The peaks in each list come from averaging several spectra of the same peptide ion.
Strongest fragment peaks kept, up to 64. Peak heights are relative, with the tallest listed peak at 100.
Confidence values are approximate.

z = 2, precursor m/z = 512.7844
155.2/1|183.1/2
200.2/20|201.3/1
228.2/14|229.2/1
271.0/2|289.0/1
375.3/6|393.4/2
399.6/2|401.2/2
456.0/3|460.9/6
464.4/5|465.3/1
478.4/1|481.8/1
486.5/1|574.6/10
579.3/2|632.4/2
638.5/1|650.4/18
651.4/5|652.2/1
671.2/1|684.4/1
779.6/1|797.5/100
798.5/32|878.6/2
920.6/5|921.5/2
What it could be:
#1 NIFWAFVK | high
Intensity explained: 78%
Protein's organism: Schizosaccharomyces pombe
Annotation:
ion	m/z
y_4+	464.4
y_5+	650.4
y_6+	797.5
y_7++	456.0
b_2+	228.2
b_7+	878.6
a_2+	200.2
y_4+ isotope	465.3
y_5+ isotope	651.4
y_6+ isotope	798.5

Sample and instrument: Sample from Schizosaccharomyces pombe. The fragments were produced by CID. The fragment scans are low resolution (about ±0.5 m/z).